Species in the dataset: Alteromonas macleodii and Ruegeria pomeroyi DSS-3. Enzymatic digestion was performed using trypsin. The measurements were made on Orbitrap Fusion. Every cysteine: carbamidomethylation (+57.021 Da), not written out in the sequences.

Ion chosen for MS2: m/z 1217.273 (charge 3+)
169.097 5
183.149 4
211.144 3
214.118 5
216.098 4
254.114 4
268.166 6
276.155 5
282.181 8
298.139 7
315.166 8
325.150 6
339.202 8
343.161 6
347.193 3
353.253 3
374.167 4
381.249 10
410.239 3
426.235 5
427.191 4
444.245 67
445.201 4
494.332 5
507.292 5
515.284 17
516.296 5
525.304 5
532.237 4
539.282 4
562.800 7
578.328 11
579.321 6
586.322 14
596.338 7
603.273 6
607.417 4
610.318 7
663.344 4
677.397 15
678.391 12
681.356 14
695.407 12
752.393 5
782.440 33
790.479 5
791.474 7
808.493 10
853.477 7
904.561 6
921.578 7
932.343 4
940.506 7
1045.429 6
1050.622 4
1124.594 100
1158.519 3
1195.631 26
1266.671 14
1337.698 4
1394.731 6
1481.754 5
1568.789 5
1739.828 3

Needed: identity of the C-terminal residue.
Lysine, written K.

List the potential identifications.
VNTPIAVLLEDGESADDIASASSGAAAPSSAPVAAPAEK - secure

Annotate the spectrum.
169.097 (int. AP), 183.149 (int. PI-CO), 211.144 (int. PI), 214.118 (b2), 216.098 (int. NT), 268.166 (int. APV), 276.155 (y2), 282.181 (int. PIA), 298.139 (b3-NH3), 315.166 (b3), 339.202 (int. APVA), 343.161 (int. APSS), 347.193 (y3), 381.249 (int. PIAV), 426.235 (y4-H2O), 444.245 (y4), 494.332 (int. PIAVL), 507.292 (b5-H2O), 515.284 (y5), 525.304 (b5), 539.282 (int. PSSAPV), 562.800 (y12++), 578.328 (b6-H2O), 586.322 (y6), 596.338 (b6), 607.417 (int. PIAVLL), 677.397 (b7-H2O), 695.407 (b7), 782.440 (y8), 790.479 (b8-H2O), 791.474 (b8-NH3), 808.493 (b8), 853.477 (y9), 921.578 (b9), 940.506 (y10), 1050.622 (b10), 1124.594 (y12), 1195.631 (y13), 1266.671 (y14), 1337.698 (y15), 1394.731 (y16), 1481.754 (y17), 1568.789 (y18), 1739.828 (b17)

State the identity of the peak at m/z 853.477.
The ion at m/z 853.477 is y9, corresponding to the last 9 residues (APVAAPAEK), charge 1+.

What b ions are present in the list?
b2, b3, b5, b6, b7, b8, b9, b10 and b17.

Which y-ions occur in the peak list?
y2, y3, y4, y5, y6, y8, y9, y10, y12, y13, y14, y15, y16, y17 and y18.

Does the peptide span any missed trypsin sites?
No.